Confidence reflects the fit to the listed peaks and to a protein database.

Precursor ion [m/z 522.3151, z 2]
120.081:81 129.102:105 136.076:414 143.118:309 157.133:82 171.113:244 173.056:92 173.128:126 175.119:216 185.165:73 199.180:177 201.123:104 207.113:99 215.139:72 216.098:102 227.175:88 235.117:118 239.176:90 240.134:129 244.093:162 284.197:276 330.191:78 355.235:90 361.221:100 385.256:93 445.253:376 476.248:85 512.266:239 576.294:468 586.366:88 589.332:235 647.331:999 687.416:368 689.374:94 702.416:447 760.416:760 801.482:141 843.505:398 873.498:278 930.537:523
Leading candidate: ISGVTLQGIR, near certain
Modifications: none; Chemical formula: C45H82N14O14; Explained intensity: 22%; Bond coverage: 5 of 9; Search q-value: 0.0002; From protein: Probable integral membrane cytochrome D ubiquinol oxidase (Subunit I) CydA (Cytochrome BD-I oxidase subunit I) (cydA, L7N662); Neutral mass: 1042.616 Da
Labelled peaks: 173.128 = a2, 175.119 = y1, 201.123 = b2, 240.134 = b3-H2O, 586.366 = y5, 687.416 = y6, 843.505 = y8, 930.537 = y9
Another precursor seems to contribute: DGAVLLDVSR, 2+, precursor 522.79. Ions: 173.056 = b2, 244.093 = b3, 361.221 = y3, 476.248 = y4, 589.332 = y5, 702.416 = y6, 801.482 = y7

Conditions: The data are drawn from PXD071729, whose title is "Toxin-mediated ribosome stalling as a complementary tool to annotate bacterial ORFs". The sample was taken from Mycobacterium tuberculosis H37Rv. The digestion used trypsin. Instrument of acquisition: Orbitrap Eclipse.